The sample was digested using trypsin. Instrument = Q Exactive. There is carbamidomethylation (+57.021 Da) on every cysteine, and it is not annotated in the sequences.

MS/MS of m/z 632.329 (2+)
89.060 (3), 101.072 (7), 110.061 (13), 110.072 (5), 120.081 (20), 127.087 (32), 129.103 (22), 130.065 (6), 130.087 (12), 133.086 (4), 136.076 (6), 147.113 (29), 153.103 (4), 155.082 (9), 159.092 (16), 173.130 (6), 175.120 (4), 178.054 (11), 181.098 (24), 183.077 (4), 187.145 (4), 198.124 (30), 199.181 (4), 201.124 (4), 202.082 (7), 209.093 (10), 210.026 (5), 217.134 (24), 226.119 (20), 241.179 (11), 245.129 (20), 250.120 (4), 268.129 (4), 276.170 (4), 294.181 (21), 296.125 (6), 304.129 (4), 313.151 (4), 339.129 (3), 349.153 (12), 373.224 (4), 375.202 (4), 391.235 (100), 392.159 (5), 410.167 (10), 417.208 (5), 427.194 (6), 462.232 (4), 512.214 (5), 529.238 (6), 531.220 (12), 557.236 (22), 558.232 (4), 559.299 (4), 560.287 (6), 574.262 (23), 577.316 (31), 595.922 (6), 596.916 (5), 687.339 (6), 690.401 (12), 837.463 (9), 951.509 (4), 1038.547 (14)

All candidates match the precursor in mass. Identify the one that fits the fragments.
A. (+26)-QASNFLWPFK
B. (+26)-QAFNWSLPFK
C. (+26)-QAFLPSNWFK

Option: A; peptide: (+26)-QASNFLWPFK. b and y ion matches: 14 for A, 6 for B and 5 for C.

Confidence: 0.90
Peak identities: y3 391.235, a1 127.087, y4 577.316, a2 198.124, y1 147.113, int. PF-CO 217.134, b5 574.262, y1-H2O 129.103, b5-NH3 557.236, y2 294.181, b2 226.119, int. PF 245.129, imm F 120.081, imm W 159.092, y8 1038.547, int. SNF 349.153, y5 690.401, y1-NH3 130.087, b2-NH3 209.093, b4-NH3 410.167, b1 155.082, y6 837.463, int. SN 202.082, imm Q 101.072, b4 427.194, y4-NH3 560.287, b3-NH3 296.125, b6 687.339, y7 951.509, int. SNFL 462.232, y2-H2O 276.170, y3-H2O 373.224, int. NFL 375.202, b3 313.151